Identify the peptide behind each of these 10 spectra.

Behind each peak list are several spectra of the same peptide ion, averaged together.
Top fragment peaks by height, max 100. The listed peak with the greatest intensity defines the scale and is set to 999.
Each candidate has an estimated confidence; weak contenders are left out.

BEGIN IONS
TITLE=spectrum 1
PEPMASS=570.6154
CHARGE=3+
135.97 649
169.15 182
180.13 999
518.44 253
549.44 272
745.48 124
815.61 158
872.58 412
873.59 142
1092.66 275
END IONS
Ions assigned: 815.61 -> y7, 872.58 -> y8, 1092.66 -> y10, 518.44 -> y9++ or y4-H2O, 135.97 -> immonium Y, 873.59 -> y8 isotope
Best candidate: LM(ox)EEVGYGAHAVVYR
Confidence: very likely
Close rivals: nothing close
Modified residues: oxidation on M2
Bonds covered: 3 of 14

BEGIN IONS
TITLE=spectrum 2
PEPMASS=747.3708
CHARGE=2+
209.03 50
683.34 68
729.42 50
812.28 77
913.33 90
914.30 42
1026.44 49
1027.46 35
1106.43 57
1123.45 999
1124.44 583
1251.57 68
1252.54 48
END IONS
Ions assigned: 812.28 -> y7, 913.33 -> y8, 1026.44 -> y9, 1123.45 -> y10, 1251.57 -> y11, 1106.43 -> y10-NH3, 914.30 -> y8 isotope, 1027.46 -> y9 isotope, 1124.44 -> y10 isotope, 1252.54 -> y11 isotope
Best candidate: NQKPLTSFSDSNR
Confidence: very likely
Close rivals: nothing close
Modified residues: none
Bonds covered: 5 of 12

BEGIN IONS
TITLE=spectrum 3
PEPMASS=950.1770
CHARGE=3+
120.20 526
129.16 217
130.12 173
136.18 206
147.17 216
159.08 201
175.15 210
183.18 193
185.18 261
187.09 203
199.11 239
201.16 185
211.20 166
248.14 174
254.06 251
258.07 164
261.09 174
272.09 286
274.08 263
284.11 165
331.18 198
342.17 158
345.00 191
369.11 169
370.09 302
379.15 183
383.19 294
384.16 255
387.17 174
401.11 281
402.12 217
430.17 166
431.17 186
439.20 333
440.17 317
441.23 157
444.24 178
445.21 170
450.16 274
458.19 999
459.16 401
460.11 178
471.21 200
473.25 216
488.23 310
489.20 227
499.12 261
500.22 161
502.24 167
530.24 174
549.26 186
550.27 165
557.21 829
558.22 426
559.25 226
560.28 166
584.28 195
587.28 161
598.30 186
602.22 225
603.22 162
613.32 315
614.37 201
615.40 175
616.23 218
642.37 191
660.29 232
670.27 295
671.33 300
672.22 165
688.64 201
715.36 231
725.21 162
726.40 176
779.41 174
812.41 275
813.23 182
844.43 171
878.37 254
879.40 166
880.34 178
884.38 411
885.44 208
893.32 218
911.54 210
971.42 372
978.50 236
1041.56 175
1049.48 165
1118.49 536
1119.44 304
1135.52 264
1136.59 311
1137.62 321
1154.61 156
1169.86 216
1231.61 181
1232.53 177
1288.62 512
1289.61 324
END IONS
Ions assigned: 147.17 -> y1, 248.14 -> y2, 379.15 -> y3, 450.16 -> y4, 613.32 -> y5, 726.40 -> y6, 884.38 -> y8, 971.42 -> y9, 1118.49 -> y10, 1231.61 -> y11, 1288.62 -> y12, 201.16 -> b2, 258.07 -> b3, 602.22 -> b7, 715.36 -> b8, 488.23 -> b10++, 660.29 -> b14++, 584.28 -> b7-H2O, 844.43 -> b9-H2O, 120.20 -> immonium F, 885.44 -> y8 isotope, 1119.44 -> y10 isotope, 1232.53 -> y11 isotope, 1289.61 -> y12 isotope
Best candidate: LSGSGSIIFISSVAGAIGIFSGTIYAMTK
Confidence: near certain
Close rivals: nothing close
Modified residues: none
Bonds covered: 17 of 28

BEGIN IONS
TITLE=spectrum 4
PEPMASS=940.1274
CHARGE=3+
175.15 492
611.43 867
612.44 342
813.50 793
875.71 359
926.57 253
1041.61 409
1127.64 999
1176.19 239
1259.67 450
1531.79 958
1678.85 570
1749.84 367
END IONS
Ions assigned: 175.15 -> y1, 611.43 -> y5, 813.50 -> y7, 926.57 -> y8, 1127.64 -> y11, 1531.79 -> y15, 1678.85 -> y16, 1749.84 -> y17, 875.71 -> y17++, 612.44 -> y5 isotope
Best candidate: LDLQSSLGAALAFGSEMSGGISDIHADR
Confidence: very likely
Close rivals: nothing close
Modified residues: none
Bonds covered: 8 of 27

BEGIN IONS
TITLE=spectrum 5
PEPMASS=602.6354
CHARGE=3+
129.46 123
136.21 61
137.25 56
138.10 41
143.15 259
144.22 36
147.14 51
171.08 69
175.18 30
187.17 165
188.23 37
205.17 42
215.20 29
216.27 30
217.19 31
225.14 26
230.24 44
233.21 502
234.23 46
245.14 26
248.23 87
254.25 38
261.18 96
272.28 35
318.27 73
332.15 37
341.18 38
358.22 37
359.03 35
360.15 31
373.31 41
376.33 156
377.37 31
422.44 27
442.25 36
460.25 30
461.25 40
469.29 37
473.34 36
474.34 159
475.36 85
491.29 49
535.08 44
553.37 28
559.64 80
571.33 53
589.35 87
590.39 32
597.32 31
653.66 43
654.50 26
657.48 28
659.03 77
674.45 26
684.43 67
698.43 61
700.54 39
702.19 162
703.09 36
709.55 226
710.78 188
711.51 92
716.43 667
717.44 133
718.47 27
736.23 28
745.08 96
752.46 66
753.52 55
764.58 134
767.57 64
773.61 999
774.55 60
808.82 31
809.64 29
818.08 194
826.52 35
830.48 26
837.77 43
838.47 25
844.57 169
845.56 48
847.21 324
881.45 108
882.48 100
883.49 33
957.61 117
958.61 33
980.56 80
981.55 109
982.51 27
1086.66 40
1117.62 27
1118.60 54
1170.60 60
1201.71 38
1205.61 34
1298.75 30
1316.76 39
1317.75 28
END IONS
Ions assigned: 147.14 -> y1, 248.23 -> y2, 376.33 -> y4, 491.29 -> y5, 716.43 -> y7, 844.57 -> y8, 957.61 -> y9, 1086.66 -> y10, 1201.71 -> y11, 1316.76 -> y12, 709.55 -> y13++, 745.08 -> y14++, 773.61 -> y15++, 847.21 -> y16++, 261.18 -> b2, 318.27 -> b3, 830.48 -> b16++, 230.24 -> y2-H2O, 474.34 -> y5-NH3, 698.43 -> y7-H2O, 826.52 -> y8-H2O, 764.58 -> y15-H2O++, 233.21 -> a2, 377.37 -> y4 isotope, 717.44 -> y7 isotope, 845.56 -> y8 isotope, 958.61 -> y9 isotope, 1317.75 -> y12 isotope
Best candidate: LFGATDDELKPQDGATK
Confidence: near certain
Close rivals: nothing close
Modified residues: none
Bonds covered: 14 of 16

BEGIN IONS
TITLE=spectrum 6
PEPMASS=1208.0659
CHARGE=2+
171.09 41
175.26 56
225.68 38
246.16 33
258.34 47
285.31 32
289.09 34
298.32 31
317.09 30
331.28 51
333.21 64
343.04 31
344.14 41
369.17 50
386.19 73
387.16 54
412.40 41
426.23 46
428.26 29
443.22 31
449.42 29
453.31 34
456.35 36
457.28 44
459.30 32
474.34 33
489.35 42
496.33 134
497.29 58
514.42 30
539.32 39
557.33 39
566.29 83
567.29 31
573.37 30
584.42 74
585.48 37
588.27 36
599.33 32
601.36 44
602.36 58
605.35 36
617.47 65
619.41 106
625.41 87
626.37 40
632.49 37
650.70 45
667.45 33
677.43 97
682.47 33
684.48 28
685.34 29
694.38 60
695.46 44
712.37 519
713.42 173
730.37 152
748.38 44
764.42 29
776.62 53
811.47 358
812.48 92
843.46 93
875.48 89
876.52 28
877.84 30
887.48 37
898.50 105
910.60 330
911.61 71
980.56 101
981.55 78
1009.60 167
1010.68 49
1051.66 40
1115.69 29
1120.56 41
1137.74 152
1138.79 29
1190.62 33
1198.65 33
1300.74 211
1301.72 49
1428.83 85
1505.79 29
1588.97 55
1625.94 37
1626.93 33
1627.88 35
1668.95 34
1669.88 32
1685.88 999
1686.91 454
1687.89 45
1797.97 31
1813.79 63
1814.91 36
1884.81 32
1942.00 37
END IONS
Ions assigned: 175.26 -> y1, 246.16 -> y2, 333.21 -> y3, 496.33 -> y4, 625.41 -> y5, 712.37 -> y6, 811.47 -> y7, 910.60 -> y8, 1009.60 -> y9, 1137.74 -> y10, 1300.74 -> y11, 1428.83 -> y12, 1588.97 -> y13, 1685.88 -> y14, 843.46 -> y14++, 1942.00 -> y17, 171.09 -> b2, 474.34 -> b5, 602.36 -> b7, 730.37 -> b8, 1115.69 -> b11, 1505.79 -> b14, 694.38 -> y6-H2O, 1120.56 -> y10-NH3, 898.50 -> y15-H2O++, 369.17 -> b4-H2O, 456.35 -> b5-H2O, 584.42 -> b7-H2O, 497.29 -> y4 isotope, 585.48 -> b7-H2O isotope, 626.37 -> y5 isotope, 812.48 -> y7 isotope, 911.61 -> y8 isotope, 1010.68 -> y9 isotope, 1138.79 -> y10 isotope, 1301.72 -> y11 isotope, 1686.91 -> y14 isotope
Best candidate: LGTDSGAQPC(cam)QYQVVVSEYSAR
Confidence: near certain
Close rivals: nothing close
Modified residues: carbamidomethylation on C10
Bonds covered: 17 of 21

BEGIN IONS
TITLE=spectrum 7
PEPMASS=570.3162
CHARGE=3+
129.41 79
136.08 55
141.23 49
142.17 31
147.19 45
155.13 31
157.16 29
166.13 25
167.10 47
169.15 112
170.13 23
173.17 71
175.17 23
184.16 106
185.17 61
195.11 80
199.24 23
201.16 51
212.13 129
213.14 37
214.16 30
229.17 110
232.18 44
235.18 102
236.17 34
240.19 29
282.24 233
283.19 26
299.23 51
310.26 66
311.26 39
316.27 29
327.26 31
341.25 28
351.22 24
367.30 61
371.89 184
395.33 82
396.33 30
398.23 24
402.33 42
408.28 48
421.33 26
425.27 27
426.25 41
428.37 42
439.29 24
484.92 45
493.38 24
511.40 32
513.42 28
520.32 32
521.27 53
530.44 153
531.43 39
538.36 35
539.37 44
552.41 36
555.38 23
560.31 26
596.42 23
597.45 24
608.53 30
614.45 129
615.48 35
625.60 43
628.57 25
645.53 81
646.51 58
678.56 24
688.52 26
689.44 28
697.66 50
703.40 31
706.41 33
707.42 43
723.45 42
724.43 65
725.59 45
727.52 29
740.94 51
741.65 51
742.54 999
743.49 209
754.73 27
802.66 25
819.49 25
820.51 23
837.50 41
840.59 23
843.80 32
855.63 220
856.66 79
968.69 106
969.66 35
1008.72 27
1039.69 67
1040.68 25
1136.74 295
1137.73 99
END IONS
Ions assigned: 147.19 -> y1, 402.33 -> y3, 530.44 -> y4, 645.53 -> y5, 742.54 -> y6, 855.63 -> y7, 968.69 -> y8, 1039.69 -> y9, 1136.74 -> y10, 229.17 -> b2, 316.27 -> b3, 513.42 -> y4-NH3, 212.13 -> b2-NH3, 299.23 -> b3-NH3, 555.38 -> b6-H2O, 201.16 -> a2, 531.43 -> y4 isotope, 743.49 -> y6 isotope, 856.66 -> y7 isotope, 969.66 -> y8 isotope, 1040.68 -> y9 isotope, 1137.73 -> y10 isotope
Best candidate: NNSGSLPALLPDQVRK
Confidence: near certain
Close rivals: nothing close
Modified residues: none
Bonds covered: 11 of 15

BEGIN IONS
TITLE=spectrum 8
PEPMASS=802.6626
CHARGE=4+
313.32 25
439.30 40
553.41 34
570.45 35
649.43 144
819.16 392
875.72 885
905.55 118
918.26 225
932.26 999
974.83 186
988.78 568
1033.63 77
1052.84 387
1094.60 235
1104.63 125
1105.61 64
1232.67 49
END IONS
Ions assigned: 649.43 -> y5, 905.55 -> y7, 1033.63 -> y8, 1104.63 -> y9, 1232.67 -> y10, 819.16 -> b15++, 875.72 -> b16++, 932.26 -> b17++, 988.78 -> b18++, 1052.84 -> b19++, 570.45 -> a6, 1105.61 -> y9 isotope
Best candidate: RANQGASQPRPEQESILLQAQQQVQM(ox)QK
Confidence: very likely
Close rivals: nothing close
Modified residues: oxidation on M26
Bonds covered: 8 of 27

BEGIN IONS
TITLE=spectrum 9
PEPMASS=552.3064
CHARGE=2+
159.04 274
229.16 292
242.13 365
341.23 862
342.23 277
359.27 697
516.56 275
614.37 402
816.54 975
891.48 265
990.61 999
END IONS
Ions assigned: 816.54 -> y8, 990.61 -> y10, 359.27 -> b4, 229.16 -> y2-NH3, 341.23 -> b4-H2O
Best candidate: LSSAIEASVAR
Confidence: very likely
Close rivals: nothing close
Modified residues: none
Bonds covered: 3 of 10

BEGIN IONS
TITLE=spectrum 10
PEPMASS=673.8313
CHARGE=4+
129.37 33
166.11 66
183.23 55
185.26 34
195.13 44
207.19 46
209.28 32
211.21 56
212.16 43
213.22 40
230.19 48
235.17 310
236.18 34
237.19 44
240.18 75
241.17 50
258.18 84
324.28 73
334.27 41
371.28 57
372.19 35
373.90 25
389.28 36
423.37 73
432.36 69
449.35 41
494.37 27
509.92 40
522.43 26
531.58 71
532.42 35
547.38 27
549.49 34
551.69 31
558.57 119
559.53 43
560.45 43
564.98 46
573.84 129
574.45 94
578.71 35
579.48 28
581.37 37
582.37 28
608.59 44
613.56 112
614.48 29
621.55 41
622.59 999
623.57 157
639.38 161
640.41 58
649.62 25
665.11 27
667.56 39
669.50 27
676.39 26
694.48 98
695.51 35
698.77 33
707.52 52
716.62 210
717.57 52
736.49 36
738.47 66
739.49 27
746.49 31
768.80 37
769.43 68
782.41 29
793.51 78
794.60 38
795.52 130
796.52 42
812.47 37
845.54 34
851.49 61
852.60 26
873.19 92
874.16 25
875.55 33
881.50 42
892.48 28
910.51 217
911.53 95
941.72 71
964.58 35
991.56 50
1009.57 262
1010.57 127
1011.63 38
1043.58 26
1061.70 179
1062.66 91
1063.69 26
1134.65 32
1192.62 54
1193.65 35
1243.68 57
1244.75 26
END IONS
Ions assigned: 432.36 -> y3, 547.38 -> y4, 694.48 -> y5, 795.52 -> y6, 910.51 -> y7, 1009.57 -> y8, 573.84 -> y9++, 1243.68 -> y10, 622.59 -> y10++, 873.19 -> y15++, 258.18 -> b2, 389.28 -> b3, 1134.65 -> b10, 676.39 -> y5-H2O, 240.18 -> b2-H2O, 581.37 -> b5-H2O, 793.51 -> b7-H2O, 716.62 -> b13-H2O++, 230.19 -> a2, 794.60 -> b7-H2O isotope, 796.52 -> y6 isotope, 911.53 -> y7 isotope, 1010.57 -> y8 isotope, 1244.75 -> y10 isotope
Best candidate: QEMPLLVHGEVTDPHVDTFDREK
Confidence: near certain
Close rivals: nothing close
Modified residues: none
Bonds covered: 12 of 22

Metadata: Source species: Zea mays. The fragments were produced by HCD. Expect fragment mass errors of up to 0.5 m/z.